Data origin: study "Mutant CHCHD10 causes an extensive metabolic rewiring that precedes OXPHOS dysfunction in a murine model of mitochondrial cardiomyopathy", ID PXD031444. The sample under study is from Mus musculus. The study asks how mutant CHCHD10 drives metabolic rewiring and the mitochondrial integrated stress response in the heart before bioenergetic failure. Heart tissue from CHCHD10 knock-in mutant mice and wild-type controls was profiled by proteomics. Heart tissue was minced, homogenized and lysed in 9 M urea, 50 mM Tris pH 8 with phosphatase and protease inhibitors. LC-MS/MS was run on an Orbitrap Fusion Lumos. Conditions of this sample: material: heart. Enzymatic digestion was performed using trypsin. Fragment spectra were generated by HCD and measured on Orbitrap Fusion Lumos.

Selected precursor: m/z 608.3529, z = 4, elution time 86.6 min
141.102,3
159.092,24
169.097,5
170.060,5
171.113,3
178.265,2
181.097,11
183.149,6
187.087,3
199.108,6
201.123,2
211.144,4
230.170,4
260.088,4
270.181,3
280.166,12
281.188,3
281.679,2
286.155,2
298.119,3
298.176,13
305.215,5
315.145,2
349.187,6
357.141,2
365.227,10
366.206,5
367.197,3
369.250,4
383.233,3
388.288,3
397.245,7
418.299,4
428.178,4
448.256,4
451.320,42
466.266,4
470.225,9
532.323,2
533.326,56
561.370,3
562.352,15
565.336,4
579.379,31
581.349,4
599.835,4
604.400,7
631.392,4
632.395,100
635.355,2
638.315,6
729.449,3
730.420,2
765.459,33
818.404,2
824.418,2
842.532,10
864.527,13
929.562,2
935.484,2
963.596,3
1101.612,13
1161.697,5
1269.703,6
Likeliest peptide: [+304.2071]-LDVPISGDPAPTVVWQK[+304.2071]
P(correct): 0.99
Mods: a TMTpro tag on the N-terminus and a TMTpro tag on K17 | Elemental formula: C100[13C]14H182N22[15N]4O31 | Theoretical neutral mass: 2429.3815 Da | Share of listed intensity explained: 85% | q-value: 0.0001 | Source protein: Myosin-binding protein C, cardiac-type (Mybpc3, O70468) | Location: 665-681 | Order not shown by the fragments: G7-D8, P9-A10, P11-T12
Peak identities: 632.395 (b3), 533.326 (b2), 451.320 (y1), 765.459 (y3), 579.379 (y2), 159.092 (immonium W), 562.352 (y2-17), 1101.612 (b8), 298.176 (int PIS), 864.527 (y4), 280.166 (int PIS-18), 181.097 (int PT-18), 842.532 (b5), 470.225 (int PISGD), 604.400 (a3), 397.245 (int VPIS), 183.149 (int PI-28), 199.108 (int PT), 1269.703 (b10), 169.097 (int PA), 1161.697 (y7), 305.215 (cleaved tag), 260.088 (int SGD), 581.349 (y7^2), 565.336 (int PAPTVV), 466.266 (int PAPTV), 418.299 (b1), 211.144 (int PI), 561.370 (y2-18), 383.233 (y3^2), 367.197 (int PAPT), 729.449 (b4), 963.596 (y5), 141.102 (int PA-28), 171.113 (int PT-28), 281.679 (y2-17^2), 315.145 (int WQ), 929.562 (b6), 286.155 (int VW), 357.141 (int SGDP), 201.123 (int IS)